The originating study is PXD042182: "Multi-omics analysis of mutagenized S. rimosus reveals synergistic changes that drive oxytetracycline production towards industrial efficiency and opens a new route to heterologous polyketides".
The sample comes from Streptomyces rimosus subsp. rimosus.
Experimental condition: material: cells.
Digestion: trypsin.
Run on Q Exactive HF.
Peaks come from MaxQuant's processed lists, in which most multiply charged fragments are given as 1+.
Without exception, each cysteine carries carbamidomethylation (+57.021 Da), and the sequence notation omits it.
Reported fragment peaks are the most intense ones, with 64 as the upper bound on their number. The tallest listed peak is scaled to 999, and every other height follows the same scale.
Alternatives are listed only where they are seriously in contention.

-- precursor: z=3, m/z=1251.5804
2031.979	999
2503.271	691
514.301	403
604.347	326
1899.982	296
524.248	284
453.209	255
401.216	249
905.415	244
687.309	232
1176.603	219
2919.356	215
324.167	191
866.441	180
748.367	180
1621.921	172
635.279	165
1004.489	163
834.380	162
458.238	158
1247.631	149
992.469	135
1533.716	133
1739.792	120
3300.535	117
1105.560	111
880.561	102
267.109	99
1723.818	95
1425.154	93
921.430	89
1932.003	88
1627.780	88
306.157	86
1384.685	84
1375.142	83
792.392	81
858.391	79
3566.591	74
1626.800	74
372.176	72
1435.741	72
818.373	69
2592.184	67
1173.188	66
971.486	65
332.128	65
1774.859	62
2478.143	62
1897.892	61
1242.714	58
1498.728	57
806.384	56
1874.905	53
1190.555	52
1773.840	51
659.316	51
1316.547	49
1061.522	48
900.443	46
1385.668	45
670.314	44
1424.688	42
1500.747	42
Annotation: 401.216 is y(3) +PER, 514.301 is y(4) +I, 792.392 is y(6) +YD, 921.430 is y(7) +E, 992.469 is y(8) +A, 1105.560 is y(9) +L, 1176.603 is y(10) +A, 1247.631 is y(11) +A, 1384.685 is y(12) +H, 1498.728 is y(13) +N, 1626.800 is y(15) +GA, 1773.840 is y(16) +F, 1874.905 is y(17) +T, 2478.143 is y(22), 1375.142 is y(25)^2+ +GVD, 1424.688 is y(26)^2+ +V, 2919.356 is y(27) +A, 1533.716 is y(28)^2+ +F, 3300.535 is y(30) +AY, 3566.591 is y(32) +HE, 324.167 is b(3) +SVH, 453.209 is b(4) +E, 524.248 is b(5) +A, 687.309 is b(6) +Y, 834.380 is b(7) +F, 905.415 is b(8) +A, 1004.489 is b(9) +V, 1061.522 is b(10) +G, 306.157 is b(3)-18, 659.316 is a(6), 806.384 is a(7), 267.109 is int(HE)
Putative peptide: SVHEAYFAVGVDCVETNTFGANHAALAEYDIPER (99%)
Mass error: -0.5 ppm | Intensity explained: 48% | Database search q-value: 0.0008 | Protein match: Methionine synthase (metH, A0ABY3Z9Q1) | Location: 66-99 | Protein's organism: Streptomyces rimosus | Precursor neutral mass: 3751.719 Da | Residues whose order the peaks leave open: S1-V2, V11-D12, C13-N17, G20-A21, Y29-D30, P32-R34